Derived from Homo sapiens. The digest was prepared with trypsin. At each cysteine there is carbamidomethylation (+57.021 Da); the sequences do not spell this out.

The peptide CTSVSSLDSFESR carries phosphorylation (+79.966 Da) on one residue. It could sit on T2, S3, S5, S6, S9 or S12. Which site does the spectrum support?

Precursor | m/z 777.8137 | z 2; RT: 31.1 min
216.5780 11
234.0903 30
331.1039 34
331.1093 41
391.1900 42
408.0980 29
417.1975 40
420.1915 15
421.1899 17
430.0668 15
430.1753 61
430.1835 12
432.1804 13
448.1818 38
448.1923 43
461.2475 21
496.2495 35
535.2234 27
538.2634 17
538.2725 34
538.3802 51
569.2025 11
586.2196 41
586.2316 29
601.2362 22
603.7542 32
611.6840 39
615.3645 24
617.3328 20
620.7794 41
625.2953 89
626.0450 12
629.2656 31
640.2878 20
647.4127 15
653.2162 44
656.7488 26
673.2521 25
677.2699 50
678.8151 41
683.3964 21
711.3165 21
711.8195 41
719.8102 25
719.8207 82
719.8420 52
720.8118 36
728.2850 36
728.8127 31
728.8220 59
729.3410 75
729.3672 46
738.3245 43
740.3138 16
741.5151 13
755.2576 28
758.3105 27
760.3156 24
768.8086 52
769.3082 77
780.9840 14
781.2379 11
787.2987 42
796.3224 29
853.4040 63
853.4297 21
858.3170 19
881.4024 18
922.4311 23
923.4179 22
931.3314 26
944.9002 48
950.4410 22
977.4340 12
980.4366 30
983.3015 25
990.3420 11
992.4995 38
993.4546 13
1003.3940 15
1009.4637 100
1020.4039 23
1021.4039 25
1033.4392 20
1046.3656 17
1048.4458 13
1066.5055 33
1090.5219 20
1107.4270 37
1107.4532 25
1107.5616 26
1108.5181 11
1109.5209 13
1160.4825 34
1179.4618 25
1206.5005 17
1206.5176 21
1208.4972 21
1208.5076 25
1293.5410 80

The answer is S6, corresponding to CTSVSS[Phospho]LDSFESR. b5 at 535.2234 and y8 at 1020.4039 can be explained by S6 but not by S5. The modification must be on S6, not on S3, to fit b4 at 448.1818, y10^2 at 603.7542 and y9 at 1107.4270. Evidence: y5 at 625.2953, y6 at 740.3138 and y7 at 853.4040. Fits S6. Does not fit S9.

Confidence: almost certain, 99%
Marked peaks: y9-H3PO4 = 1009.4637; y5 = 625.2953; y11 = 1293.5410; precursor-NH3^2 = 769.3082; y7 = 853.4040; b4-H2O = 430.1753; precursor-H3PO4^2 = 728.8220; precursor-H2O^2 = 768.8086; y3 = 391.1900; b3-H2O = 331.1093; b4 = 448.1818; y9 = 1107.4270; y10^2 = 603.7542; a2 = 234.0903; b5 = 535.2234; y8 isotope = 1021.4039; y8 = 1020.4039; y8-H3PO4 = 922.4311; y4 = 538.2634; y10 = 1206.5005; y6 = 740.3138; a4 = 420.1915; y8-NH3 = 1003.3940; y10-H3PO4 isotope = 1109.5209; y10-H3PO4 = 1108.5181